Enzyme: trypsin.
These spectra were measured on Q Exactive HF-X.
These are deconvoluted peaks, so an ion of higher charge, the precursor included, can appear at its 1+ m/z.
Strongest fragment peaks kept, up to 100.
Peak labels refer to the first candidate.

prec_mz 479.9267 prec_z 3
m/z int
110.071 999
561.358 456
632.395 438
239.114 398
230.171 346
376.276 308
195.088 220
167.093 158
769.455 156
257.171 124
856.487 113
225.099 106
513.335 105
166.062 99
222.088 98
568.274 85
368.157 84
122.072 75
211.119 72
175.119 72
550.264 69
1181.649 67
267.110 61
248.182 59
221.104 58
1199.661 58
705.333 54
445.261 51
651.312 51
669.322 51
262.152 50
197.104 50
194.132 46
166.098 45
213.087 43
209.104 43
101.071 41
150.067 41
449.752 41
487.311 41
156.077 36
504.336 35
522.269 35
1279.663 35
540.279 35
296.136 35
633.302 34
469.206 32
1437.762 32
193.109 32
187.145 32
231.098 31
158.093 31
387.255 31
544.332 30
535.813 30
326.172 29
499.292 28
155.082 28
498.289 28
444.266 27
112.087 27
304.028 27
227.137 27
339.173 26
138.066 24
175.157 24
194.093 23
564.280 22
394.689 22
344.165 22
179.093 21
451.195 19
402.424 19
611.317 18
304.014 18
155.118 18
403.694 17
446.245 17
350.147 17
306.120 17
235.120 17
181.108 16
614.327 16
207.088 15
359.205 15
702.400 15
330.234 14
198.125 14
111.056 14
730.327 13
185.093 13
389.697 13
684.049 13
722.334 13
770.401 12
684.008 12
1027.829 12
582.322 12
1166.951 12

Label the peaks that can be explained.
Imm-H at 110.071, y3 at 561.358, y4 at 632.395, b2 at 239.114, whole tag at 230.171, y1 at 376.276, y5 at 769.455, y6 at 856.487, int(SH) at 225.099, b3 at 368.157, a2 at 211.119, y9-H2O at 1181.649, int(HE) at 267.110, b2-H2O at 221.104, y9 at 1199.661, b6-H2O at 651.312, b6 at 669.322, int(SH-CO) at 197.104, int(ET-H2O) at 213.087, int(HA) at 209.104, Imm-Q at 101.071, y2-NH3 at 487.311, y2 at 504.336, int(SHA) at 296.136, b4 at 469.206, prec at 1437.762, int(ET) at 231.098, y3-NH3 at 544.332, y8++ at 535.813, b5-H2O at 564.280, b7-H2O++ at 394.689, b4-H2O at 451.195, b7++ at 403.694, y10+++ at 446.245, b3-H2O at 350.147, int(HA-CO) at 181.108, int(SH-H2O) at 207.088, b2-H2O++ at 111.056

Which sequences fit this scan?
THETLSHAGQK[TMT6plex]
How sure: almost certain, 99%
Other candidates: none in contention